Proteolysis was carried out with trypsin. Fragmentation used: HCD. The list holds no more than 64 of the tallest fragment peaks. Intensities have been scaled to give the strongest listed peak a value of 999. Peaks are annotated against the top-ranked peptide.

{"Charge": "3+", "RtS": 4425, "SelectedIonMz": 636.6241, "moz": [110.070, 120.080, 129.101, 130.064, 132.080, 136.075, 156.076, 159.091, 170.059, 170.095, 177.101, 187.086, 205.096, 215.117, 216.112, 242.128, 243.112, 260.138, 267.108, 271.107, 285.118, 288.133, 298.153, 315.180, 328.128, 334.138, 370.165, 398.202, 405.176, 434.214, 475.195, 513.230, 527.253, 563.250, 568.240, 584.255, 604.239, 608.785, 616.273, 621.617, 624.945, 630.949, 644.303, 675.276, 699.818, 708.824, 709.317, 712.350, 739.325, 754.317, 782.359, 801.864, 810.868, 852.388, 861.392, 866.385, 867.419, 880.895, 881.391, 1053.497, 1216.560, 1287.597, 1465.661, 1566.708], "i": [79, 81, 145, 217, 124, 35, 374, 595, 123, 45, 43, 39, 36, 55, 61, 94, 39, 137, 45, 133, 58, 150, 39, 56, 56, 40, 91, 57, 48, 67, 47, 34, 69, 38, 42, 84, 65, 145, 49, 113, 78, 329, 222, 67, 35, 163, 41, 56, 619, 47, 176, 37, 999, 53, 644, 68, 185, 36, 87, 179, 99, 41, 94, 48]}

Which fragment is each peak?
156.08: y1 +H
285.12: y2 +E
398.20: y3 +L
513.23: y4 +D
739.33: y6 +PE
370.17: y6²⁺
867.42: y7 +K
434.21: y7²⁺
1053.50: y8 +W
527.25: y8²⁺
1216.56: y9 +Y
608.79: y9²⁺
1287.60: y10 +A
644.30: y10²⁺
708.82: y11²⁺ +E
782.36: y12²⁺ +F
810.87: y13²⁺ +G
861.39: y14²⁺ +T
288.13: b2 +WT
267.11: y2-H2O
699.82: y11-H2O²⁺
801.86: y13-H2O²⁺
852.39: y14-H2O²⁺
260.14: a2
630.95: precursor-NH3³⁺
177.10: internal GF-CO
205.10: internal GF
315.18: internal WK
334.14: internal GFE
405.18: internal GFEA
584.26: internal PEDLE
110.07: H immonium
120.08: F immonium
136.08: Y immonium
159.09: W immonium

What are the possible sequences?
WTGFEAYWKPEDLEH
ID confidence: secure, 99%

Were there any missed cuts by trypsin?
Missed cleavages: none.